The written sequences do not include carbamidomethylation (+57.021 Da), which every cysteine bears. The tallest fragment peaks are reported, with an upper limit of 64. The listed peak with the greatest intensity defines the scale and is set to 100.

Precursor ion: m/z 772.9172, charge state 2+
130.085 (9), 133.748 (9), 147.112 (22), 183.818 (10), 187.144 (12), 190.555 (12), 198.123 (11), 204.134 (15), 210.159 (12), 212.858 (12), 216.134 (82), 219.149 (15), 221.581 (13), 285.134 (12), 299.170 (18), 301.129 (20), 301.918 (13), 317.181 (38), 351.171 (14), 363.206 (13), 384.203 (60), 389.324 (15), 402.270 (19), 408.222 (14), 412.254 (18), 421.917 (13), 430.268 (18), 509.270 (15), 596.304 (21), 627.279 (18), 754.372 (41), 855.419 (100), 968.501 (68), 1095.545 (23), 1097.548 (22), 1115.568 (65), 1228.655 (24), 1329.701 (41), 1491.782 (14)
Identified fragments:
y1 147.112
y2 204.134
y4 408.222
y5 509.270
y6 596.304
y8 754.372
y9 855.419
y10 968.501
y11 1115.568
y12 1228.655
y13 1329.701
b2 216.134
b3 317.181
b4 430.268
y1-NH3 130.085
b2-H2O 198.123
b3-H2O 299.170
b4-H2O 412.254
a4 402.270
Likeliest peptide: SKTIFITGTSTGFGK (prob. 99%)
Chemical formula: C70H113N17O22; Precursor mass error: -3.1 ppm; Cleavages seen: 11 of 14; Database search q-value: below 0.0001; From protein: Short-chain dehydrogenase/reductase SDR (Fjoh_3192, A5FF05); Species: Flavobacterium johnsoniae; Order taken from the database: S1-K2, G8-T9, G12-F13

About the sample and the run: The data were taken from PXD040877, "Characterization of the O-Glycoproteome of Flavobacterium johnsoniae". Taxonomy: Flavobacterium johnsoniae UW101. Sample conditions: strain: UW101; extract: SDS-PAGE gel bands, trypsin digest. Digested with trypsin. Mass spectrometer used: Orbitrap Fusion Lumos.